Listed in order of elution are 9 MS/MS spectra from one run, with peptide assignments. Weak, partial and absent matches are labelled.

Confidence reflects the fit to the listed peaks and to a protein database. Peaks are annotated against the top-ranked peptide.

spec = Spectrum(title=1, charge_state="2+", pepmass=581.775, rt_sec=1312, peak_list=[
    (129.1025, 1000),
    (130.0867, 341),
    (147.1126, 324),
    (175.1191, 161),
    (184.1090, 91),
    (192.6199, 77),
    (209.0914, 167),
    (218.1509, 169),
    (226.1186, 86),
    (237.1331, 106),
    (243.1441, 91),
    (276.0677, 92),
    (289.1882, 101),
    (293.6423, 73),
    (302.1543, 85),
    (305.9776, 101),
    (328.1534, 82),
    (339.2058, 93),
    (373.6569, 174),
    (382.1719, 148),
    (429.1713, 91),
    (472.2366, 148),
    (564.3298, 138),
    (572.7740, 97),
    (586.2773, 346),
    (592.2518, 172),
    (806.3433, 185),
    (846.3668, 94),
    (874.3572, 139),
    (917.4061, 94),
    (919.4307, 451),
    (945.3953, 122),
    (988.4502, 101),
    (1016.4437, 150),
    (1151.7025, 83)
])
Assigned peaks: y1 = 147.1126 | y2 = 218.1509 | y3 = 289.1882 | b4 = 472.2366 | b5 = 586.2773 | b5 2+ = 293.6423 | b6 2+ = 373.6569 | b7 = 874.3572 | b8 = 945.3953 | b9 = 1016.4437 | y1-H2O = 129.1025 | y1-NH3 = 130.0867 | b2-NH3 = 237.1331 | b7-NH3 2+ = 429.1713 | a7 = 846.3668 | a8 = 917.4061 | a9 = 988.4502 | parent-H2O 2+ = 572.7740
Proposed sequence: (+26.02)-RAM(+15.99)ANC(+57.02)QAAK
How sure: 0.80
Other contenders: none in contention

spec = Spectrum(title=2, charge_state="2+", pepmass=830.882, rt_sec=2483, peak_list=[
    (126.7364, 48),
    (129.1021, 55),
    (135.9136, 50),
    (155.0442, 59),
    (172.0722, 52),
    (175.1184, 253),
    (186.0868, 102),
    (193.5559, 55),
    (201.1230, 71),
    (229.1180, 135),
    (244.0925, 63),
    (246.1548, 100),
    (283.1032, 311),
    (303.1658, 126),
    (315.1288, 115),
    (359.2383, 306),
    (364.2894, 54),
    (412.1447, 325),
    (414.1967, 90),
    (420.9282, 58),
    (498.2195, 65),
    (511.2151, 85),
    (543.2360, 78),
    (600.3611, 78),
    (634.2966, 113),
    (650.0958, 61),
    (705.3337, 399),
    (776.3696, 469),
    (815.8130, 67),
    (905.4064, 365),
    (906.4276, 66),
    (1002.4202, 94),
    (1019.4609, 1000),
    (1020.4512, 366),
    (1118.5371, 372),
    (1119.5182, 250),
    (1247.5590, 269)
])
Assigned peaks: y1 = 175.1184 | y2 = 246.1548 | y3 = 359.2383 | y5 = 634.2966 | y6 = 705.3337 | y7 = 776.3696 | y8 = 905.4064 | y9 = 1019.4609 | y10 = 1118.5371 | y11 = 1247.5590 | b2 = 229.1180 | b4 = 414.1967 | b5 = 543.2360 | y9-NH3 = 1002.4202 | a2 = 201.1230 | internal-GQ = 186.0868 | internal-NE = 244.0925 | internal-GQE = 315.1288
Proposed sequence: (+27.99)-ISGQEVNEAAC(+57.02)DIAR
How sure: 0.60
Other contenders: IS(+27.99)GQEVNEAAC(+57.02)DIAR, 0.25

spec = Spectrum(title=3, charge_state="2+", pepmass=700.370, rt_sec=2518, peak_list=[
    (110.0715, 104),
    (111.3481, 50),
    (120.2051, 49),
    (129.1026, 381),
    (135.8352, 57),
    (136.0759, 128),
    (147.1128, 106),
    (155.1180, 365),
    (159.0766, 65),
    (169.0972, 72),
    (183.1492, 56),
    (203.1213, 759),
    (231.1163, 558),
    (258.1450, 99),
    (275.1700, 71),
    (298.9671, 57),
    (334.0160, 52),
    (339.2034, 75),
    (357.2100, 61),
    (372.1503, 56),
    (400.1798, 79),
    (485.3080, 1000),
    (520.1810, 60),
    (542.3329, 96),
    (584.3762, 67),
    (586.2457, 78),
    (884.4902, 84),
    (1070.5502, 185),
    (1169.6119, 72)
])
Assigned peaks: y1 = 147.1128 | y2 = 275.1700 | y4 = 485.3080 | y5 = 584.3762 | y7 = 884.4902 | y9 = 1070.5502 | y10 = 1169.6119 | b2 = 231.1163 | y1-H2O = 129.1026 | y2-NH3 = 258.1450 | a2 = 203.1213 | internal-PIQ = 339.2034 | internal-ANE(+57.02) = 372.1503 | internal-NE(+57.02)V = 400.1798
Proposed sequence: VMVDANE(+57.02)VPIQK
How sure: 0.55
Other contenders: VMVD(+57.02)ANEVPIQK, 0.15

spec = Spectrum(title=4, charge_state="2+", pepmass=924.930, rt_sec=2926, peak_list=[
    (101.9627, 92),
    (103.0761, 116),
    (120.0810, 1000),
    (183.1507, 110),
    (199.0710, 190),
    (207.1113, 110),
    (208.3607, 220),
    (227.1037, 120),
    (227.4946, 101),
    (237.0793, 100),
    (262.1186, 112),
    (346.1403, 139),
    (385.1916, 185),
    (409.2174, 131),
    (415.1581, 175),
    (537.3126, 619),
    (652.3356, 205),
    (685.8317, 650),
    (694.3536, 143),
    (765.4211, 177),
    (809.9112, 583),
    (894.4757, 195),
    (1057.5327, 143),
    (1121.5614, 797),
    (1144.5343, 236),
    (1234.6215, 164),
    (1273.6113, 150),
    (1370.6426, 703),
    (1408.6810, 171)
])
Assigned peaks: y3 = 409.2174 | y4 = 537.3126 | y5 = 652.3356 | y6 = 765.4211 | y7 = 894.4757 | y8 = 1057.5327 | y10 = 1273.6113 | y11 = 1370.6426 | y11 2+ = 685.8317 | b2-H2O = 199.0710 | b3-H2O = 346.1403 | internal-PE = 227.1037 | internal-FN = 262.1186 | imm F = 120.0810
Proposed sequence: ESFNPESYELDKSFR at M+1
How sure: 0.95
Other contenders: none in contention
Modifications: none; Backbone bonds with an ion: 8 of 14

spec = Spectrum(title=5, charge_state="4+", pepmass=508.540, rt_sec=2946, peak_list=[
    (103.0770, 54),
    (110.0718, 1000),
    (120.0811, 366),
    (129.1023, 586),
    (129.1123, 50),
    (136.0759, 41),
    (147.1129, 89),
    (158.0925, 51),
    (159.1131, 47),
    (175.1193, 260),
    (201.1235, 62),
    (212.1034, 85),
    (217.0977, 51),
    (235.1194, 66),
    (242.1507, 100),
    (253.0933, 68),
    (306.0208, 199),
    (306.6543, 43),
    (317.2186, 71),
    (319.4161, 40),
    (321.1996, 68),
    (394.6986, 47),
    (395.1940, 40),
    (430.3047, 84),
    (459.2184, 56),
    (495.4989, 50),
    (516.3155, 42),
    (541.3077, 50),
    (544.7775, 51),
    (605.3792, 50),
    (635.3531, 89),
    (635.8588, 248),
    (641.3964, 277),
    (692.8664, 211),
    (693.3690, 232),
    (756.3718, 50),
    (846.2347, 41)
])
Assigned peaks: y1 = 147.1129 | y3 = 317.2186 | y3 2+ = 159.1131 | y4 = 430.3047 | y6 = 641.3964 | y6 2+ = 321.1996 | b2 = 242.1507 | y1-H2O = 129.1023 | imm H = 110.0718
Proposed sequence: LQPHSNGKVDLSLPNIGIK at M+1
How sure: 0.50
Other contenders: LQPHSN(+0.98)GKVDLSLPNIGIK, 0.35

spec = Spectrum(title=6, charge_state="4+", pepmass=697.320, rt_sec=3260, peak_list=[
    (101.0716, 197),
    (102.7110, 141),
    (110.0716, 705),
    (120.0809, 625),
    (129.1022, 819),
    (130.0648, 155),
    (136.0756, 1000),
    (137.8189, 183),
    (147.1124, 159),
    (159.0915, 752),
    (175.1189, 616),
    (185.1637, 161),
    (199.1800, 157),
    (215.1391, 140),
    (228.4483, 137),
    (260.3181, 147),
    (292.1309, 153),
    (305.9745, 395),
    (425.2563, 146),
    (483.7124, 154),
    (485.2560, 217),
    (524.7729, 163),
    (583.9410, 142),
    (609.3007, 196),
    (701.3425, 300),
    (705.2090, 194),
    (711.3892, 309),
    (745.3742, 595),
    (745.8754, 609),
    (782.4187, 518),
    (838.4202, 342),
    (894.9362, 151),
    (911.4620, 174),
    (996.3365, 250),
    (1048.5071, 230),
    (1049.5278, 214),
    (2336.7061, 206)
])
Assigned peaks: y1 = 175.1189 | y3 = 425.2563 | y6 = 711.3892 | y7 = 782.4187 | y8 = 911.4620 | y9 2+ = 524.7729 | y13 2+ = 745.3742 | y14 2+ = 838.4202 | b5 = 705.2090 | b7 = 996.3365 | y12-NH3 2+ = 701.3425 | internal-YQ = 292.1309 | imm Q = 101.0716 | imm H = 110.0716 | imm Y = 136.0756 | imm W = 159.0915 | y13 2+ iso1 = 745.8754
Proposed sequence: MM(+15.99)HEC(+57.02)YQIWAQLEHEAGTQLHR at M+2
How sure: 0.45
Other contenders: M(+15.99)MHEC(+57.02)YQIWAQLEHEAGTQLHR at M+2, 0.40

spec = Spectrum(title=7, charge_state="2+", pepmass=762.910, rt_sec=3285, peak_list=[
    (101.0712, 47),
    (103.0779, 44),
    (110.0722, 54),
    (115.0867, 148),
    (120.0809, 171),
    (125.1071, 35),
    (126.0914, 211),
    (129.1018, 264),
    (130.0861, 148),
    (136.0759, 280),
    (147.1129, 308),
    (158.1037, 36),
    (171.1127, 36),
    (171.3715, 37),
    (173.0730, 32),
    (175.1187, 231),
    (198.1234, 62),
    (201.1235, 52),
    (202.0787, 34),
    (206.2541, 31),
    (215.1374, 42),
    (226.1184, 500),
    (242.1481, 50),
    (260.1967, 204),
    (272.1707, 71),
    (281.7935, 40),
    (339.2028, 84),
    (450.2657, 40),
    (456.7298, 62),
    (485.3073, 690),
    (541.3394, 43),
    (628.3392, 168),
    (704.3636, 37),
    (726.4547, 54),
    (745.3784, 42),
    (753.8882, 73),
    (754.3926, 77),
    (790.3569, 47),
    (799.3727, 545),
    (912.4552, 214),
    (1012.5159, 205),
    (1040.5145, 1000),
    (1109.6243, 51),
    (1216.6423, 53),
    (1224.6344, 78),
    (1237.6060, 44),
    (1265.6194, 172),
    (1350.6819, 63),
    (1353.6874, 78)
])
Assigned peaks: y1 = 147.1129 | y2 = 260.1967 | y4 = 485.3073 | y6 = 726.4547 | b6 = 799.3727 | b7 = 912.4552 | b7 2+ = 456.7298 | b8 = 1040.5145 | b10 = 1265.6194 | y1-H2O = 129.1018 | y1-NH3 = 130.0861 | a8 = 1012.5159 | parent-NH3 2+ = 754.3926 | internal-VA = 171.1127 | internal-QP-CO = 198.1234 | internal-QP = 226.1184 | internal-LQ = 242.1481 | internal-LQP = 339.2028 | imm Q = 101.0712
Proposed sequence: (+42.01)-RWEVADLQPQLK
How sure: 0.25
Other contenders: none in contention

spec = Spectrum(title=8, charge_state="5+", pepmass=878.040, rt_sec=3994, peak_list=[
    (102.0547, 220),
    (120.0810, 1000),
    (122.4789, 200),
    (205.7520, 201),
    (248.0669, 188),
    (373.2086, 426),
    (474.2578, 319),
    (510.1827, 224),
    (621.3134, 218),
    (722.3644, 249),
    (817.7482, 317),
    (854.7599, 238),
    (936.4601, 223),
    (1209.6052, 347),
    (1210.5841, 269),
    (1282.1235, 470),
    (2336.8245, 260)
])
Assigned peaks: y3 = 373.2086 | y4 = 474.2578 | y11 = 1209.6052 | b23 3+ = 854.7599 | imm E = 102.0547 | imm F = 120.0810
Proposed sequence: STPGLRPQHLSGLEMIRDLC(+57.02)DGQLEGAEIGSTEITFTPEK at M+3
How sure: 0.35
Other contenders: STPGLRPQ(+0.98)HLSGLEMIRDLC(+57.02)DGQLEGAEIGSTEITFTPEK at M+2, 0.15; STPGLRPQHLSGLEMIRDLC(+57.02)DGQ(+0.98)LEGAEIGSTEITFTPEK at M+2, 0.10

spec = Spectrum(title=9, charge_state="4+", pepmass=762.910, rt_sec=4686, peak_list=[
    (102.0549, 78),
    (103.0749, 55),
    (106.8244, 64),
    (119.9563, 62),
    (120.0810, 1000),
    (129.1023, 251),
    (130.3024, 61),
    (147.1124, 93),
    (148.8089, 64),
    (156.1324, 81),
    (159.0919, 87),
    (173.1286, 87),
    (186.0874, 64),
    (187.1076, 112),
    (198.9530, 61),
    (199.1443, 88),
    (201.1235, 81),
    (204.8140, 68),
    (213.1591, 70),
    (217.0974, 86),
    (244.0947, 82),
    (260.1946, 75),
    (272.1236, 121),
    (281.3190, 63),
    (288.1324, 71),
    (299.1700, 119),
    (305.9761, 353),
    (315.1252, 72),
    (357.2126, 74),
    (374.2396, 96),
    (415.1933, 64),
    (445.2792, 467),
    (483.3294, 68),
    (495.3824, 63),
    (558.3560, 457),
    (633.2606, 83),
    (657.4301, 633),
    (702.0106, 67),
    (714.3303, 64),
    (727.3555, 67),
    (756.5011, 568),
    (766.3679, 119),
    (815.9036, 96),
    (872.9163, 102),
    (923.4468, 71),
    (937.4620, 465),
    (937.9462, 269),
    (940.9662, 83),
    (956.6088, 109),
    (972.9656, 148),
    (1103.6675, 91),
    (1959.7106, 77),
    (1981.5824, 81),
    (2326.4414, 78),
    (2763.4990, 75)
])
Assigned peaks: y1 = 147.1124 | y2 = 260.1946 | y3 = 374.2396 | y4 = 445.2792 | y5 = 558.3560 | y6 = 657.4301 | y7 = 756.5011 | y9 = 956.6088 | y10 = 1103.6675 | b3 = 272.1236 | b13 2+ = 766.3679 | b14 2+ = 815.9036 | b15 2+ = 872.9163 | b16 2+ = 937.4620 | b17 2+ = 972.9656 | y1-H2O = 129.1023 | y3-NH3 = 357.2126 | a2 = 187.1076 | internal-SL-CO = 173.1286 | internal-AN = 186.0874 | internal-VV = 199.1443 | internal-SL = 201.1235 | internal-LV = 213.1591 | internal-LAN = 299.1700 | internal-WEV = 415.1933 | imm E = 102.0549 | imm F = 120.0810 | imm W = 159.0919
Proposed sequence: DVGLKKEDIAM(+15.99)WEVNEAFSLVVLANIK at M+1
How sure: 0.85
Other contenders: DVGLKKEDIAMW(+15.99)EVNEAFSLVVLANIK at M+1, 0.10
Modifications: oxidation on M11; Backbone bonds with an ion: 14 of 26

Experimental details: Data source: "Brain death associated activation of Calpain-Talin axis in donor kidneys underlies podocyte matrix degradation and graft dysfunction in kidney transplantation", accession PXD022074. The material is from Homo sapiens. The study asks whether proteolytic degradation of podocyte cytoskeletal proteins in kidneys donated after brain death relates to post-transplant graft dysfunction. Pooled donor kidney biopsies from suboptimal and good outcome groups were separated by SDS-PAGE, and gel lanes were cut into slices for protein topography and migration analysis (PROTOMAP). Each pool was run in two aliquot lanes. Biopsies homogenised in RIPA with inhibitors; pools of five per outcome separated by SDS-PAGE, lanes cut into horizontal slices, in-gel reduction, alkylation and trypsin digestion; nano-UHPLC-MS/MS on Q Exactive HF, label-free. Recorded for this sample: run type: fraction series; material: kidney cortex biopsy, pooled; fraction: gel slice 15. Digested with trypsin. Acquired on Q Exactive HF.